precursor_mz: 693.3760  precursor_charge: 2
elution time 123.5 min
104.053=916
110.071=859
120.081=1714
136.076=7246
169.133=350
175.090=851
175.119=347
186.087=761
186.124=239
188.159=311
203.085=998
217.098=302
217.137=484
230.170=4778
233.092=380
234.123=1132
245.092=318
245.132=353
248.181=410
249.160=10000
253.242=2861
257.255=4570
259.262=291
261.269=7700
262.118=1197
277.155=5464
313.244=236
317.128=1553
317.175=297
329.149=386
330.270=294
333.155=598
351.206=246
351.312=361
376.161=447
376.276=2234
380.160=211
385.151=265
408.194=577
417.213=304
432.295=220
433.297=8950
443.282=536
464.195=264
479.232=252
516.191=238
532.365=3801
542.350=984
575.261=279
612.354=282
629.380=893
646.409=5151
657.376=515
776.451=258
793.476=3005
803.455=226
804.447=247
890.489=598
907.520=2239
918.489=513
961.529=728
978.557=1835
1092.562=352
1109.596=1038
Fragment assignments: y1 376.276 | y2 433.297 | y3 532.365 | y4 646.409 | y5 793.476 | y6 907.520 | y7 978.557 | y8 1109.596 | b2 277.155 | b3 408.194 | b4 479.232 | y4-NH3 629.380 | y5-NH3 776.451 | y6-NH3 890.489 | y7-NH3 961.529 | y8-NH3 1092.562 | b5-H2O 575.261 | a2 249.160 | int MA-CO 175.090 | int AN 186.087 | int MA 203.085 | int IM-CO 217.137 | int NF-CO 234.123 | int IM 245.132 | int NF 262.118 | int MAN 317.128 | int ANF 333.155 | int NFN 376.161 | int MANF 464.195 | M immonium 104.053 | F immonium 120.081 | Y immonium 136.076 | whole tag 230.170
Interpretation: YIMANFNVGK(tmt)
Estimated probability: 0.99
PTMs: a TMT 6/10/11-plex tag on K10
Calculated monoisotopic mass: 1384.7376 Da
Precursor mass error: -0.1 ppm
Share of listed intensity explained: 74%
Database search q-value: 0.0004
Residues the ladder does not order: Y1-I2

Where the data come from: The analysed material came from Mytilus galloprovincialis. Sample details: run type: fraction series; material: gills; mixed conditions: control, solvent control (acetone) and TDCPP 10 µg/L at 7 and 28 days; extract: high pH reversed-phase peptide fraction; fraction: fraction 6. Protease for the digest: trypsin. Acquired on LTQ Orbitrap Elite.